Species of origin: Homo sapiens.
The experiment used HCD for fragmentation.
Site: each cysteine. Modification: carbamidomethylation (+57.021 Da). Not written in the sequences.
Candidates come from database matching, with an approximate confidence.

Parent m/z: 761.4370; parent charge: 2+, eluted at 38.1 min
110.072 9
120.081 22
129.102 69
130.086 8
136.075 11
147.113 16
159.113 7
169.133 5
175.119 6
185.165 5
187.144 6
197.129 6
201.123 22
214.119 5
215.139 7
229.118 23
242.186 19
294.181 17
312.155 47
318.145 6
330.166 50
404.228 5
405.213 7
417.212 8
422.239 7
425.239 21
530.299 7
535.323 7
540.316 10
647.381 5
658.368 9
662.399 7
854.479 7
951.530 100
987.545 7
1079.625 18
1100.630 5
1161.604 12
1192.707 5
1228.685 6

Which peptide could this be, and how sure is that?
DLTLKPGYVLQFK
Confidence: 0.99
Not ruled out: none close

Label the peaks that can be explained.
- 951.530: y8
- 129.102: y1-H2O
- 330.166: b3
- 312.155: b3-H2O
- 229.118: b2
- 120.081: Imm-F
- 201.123: a2
- 425.239: b4-H2O
- 242.186: int LK
- 1079.625: y9
- 294.181: y2
- 147.113: y1
- 136.075: Imm-Y
- 540.316: y9++
- 417.212: int PGYV
- 130.086: y1-NH3
- 530.299: int PGYVL
- 854.479: y7
- 215.139: int LT
- 987.545: b9
- 422.239: y3
- 405.213: y3-NH3
- 535.323: y4
- 318.145: int PGY
- 197.129: int LT-H2O
- 187.144: int LT-CO
- 1228.685: b11
- 647.381: y11++
- 1192.707: y10
- 404.228: y3-H2O
- 1100.630: b10